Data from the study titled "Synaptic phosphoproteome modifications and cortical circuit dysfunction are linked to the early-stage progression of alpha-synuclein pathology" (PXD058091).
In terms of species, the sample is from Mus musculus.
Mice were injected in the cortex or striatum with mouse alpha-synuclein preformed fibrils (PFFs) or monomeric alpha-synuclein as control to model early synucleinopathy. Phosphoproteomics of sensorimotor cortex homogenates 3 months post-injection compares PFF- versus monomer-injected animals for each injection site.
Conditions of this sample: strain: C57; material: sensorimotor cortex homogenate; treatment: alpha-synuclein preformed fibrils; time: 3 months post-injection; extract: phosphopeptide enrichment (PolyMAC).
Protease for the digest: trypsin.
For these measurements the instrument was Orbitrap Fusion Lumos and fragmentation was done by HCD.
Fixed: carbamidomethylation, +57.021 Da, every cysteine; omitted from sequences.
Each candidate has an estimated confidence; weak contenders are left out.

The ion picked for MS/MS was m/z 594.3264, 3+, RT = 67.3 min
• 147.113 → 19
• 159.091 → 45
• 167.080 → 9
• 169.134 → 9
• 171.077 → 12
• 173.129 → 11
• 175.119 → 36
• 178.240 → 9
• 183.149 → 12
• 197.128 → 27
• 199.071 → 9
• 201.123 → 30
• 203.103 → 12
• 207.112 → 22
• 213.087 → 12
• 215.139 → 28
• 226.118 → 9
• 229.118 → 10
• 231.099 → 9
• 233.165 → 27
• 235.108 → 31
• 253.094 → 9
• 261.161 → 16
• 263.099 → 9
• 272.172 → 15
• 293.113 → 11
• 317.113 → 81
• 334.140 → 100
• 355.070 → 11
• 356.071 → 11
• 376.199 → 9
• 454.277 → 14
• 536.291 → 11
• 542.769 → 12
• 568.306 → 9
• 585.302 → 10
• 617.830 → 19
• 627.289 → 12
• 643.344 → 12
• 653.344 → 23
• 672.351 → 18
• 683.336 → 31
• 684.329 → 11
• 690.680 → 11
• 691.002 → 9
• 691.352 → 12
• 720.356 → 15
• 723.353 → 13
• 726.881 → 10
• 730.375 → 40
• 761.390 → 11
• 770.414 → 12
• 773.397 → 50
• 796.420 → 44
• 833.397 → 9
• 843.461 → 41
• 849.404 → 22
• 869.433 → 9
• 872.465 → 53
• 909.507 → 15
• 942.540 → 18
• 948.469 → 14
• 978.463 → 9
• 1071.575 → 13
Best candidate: DLKPDNLLVTSMGHIK, probability 0.99
Modified residues: none
Elemental formula: C78H133N21O24S
Monoisotopic mass: 1779.9553 Da
Error: +1.2 ppm
Bond coverage: 9 of 15
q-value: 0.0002
Neutral mass: 1779.957 Da
Stretches of unproven order: D1-L2, K3-N6, S11-M12, G13-H14
Labelled peaks: y1 147.113, y4 454.277, y6 672.351, y7 773.397, y8 872.465, b2 229.118, b6 683.336, b7 796.420, b8 909.507, b14++ 761.390, a2 201.123